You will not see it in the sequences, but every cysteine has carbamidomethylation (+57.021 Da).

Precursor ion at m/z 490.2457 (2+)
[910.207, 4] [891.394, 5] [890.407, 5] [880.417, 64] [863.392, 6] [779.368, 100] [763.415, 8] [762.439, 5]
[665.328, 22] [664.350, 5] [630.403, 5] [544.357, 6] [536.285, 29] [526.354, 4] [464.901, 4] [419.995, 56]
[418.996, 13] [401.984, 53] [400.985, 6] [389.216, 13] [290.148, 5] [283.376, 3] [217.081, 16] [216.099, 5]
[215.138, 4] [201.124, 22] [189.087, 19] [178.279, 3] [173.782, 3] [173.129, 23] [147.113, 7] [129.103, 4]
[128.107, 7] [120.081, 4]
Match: VTNEFVRD (prob. 99%)
Precursor error: -0.2 ppm
Protein match: Uncharacterized protein LOC113495986 (LOC113507796, A0A7E5X040)
Organism: Trichoplusia ni
Cleavage: one end was not made by the enzyme
Order not shown by the fragments: R7-D8
Annotation:
[910.207, 4] [?] [891.394, 5] [?] [890.407, 5] [?] [880.417, 64] [y7] [863.392, 6] [y7-NH3] [779.368, 100] [y6] [763.415, 8] [?] [762.439, 5] [?]
[665.328, 22] [y5] [664.350, 5] [?] [630.403, 5] [?] [544.357, 6] [?] [536.285, 29] [y4] [526.354, 4] [?] [464.901, 4] [?] [419.995, 56] [?]
[418.996, 13] [?] [401.984, 53] [?] [400.985, 6] [?] [389.216, 13] [y3] [290.148, 5] [y2] [283.376, 3] [?] [217.081, 16] [?] [216.099, 5] [internal-TN]
[215.138, 4] [?] [201.124, 22] [b2] [189.087, 19] [?] [178.279, 3] [?] [173.782, 3] [?] [173.129, 23] [a2] [147.113, 7] [?] [129.103, 4] [?]
[128.107, 7] [?] [120.081, 4] [imm(F)]

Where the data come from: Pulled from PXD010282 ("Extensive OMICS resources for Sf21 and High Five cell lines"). Species in the dataset: Spodoptera frugiperda and Trichoplusia ni. The sample: strain: High Five; material: cells; extract: tryptic peptides, high pH reversed-phase prefractionated; method: MaxQuant Andromeda peak list, HCD FTMS. The protease used was trypsin. Note that fragments of known charge are reported as if singly charged.